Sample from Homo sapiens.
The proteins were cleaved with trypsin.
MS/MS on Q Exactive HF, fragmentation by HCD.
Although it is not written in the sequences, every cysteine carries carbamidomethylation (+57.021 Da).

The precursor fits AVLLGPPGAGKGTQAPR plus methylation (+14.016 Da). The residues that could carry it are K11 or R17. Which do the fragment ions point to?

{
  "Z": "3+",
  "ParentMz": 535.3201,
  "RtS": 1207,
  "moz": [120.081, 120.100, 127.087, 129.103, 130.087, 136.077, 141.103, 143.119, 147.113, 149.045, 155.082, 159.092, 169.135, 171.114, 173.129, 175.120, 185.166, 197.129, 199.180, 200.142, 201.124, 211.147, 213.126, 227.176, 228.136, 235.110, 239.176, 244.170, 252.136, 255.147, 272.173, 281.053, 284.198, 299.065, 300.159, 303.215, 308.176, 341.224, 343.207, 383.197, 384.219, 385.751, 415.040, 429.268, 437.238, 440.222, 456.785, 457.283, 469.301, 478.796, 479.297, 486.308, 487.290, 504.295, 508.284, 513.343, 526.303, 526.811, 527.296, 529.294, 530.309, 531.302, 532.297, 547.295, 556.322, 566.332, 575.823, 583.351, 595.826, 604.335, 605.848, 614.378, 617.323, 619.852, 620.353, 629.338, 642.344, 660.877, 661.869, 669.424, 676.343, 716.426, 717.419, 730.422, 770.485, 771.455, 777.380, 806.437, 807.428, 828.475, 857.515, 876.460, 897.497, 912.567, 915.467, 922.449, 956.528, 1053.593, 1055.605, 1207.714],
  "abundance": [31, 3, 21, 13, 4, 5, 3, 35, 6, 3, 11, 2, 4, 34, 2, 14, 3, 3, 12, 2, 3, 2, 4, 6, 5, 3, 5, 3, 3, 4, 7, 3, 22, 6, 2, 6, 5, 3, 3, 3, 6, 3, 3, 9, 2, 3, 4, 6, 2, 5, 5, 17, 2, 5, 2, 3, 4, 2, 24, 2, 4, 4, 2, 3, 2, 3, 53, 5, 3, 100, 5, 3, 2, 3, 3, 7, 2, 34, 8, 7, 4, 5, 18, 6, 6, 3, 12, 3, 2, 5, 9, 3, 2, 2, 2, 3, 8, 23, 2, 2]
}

Modification at K11 explains y1 at 175.120, y2 at 272.173 and y6 at 629.338; modification at R17 does not. The answer is K11, corresponding to AVLLGPPGAGK(+14.02)GTQAPR.

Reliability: 0.90
Peak identities: 604.335 [y13(2+)], 575.823 [y12(2+)], 143.119 [a2], 660.877 [y14(2+)], 171.114 [b2], 527.296 [y11(2+)], 1053.593 [y11], 284.198 [b3], 127.087 [GP-CO internal], 717.419 [y15(2+)], 175.120 [y1], 199.180 [LL-CO internal], 155.082 [GP internal], 956.528 [y10], 272.173 [y2], 629.338 [y6], 227.176 [LL internal], 479.297 [b11-H2O(2+)], 828.475 [y8], 255.147 [y2-NH3], 595.826 [y13-NH3(2+)], 771.455 [y7], 252.136 [GPP internal], 343.207 [y3], 200.142 [GK(+14.02) internal]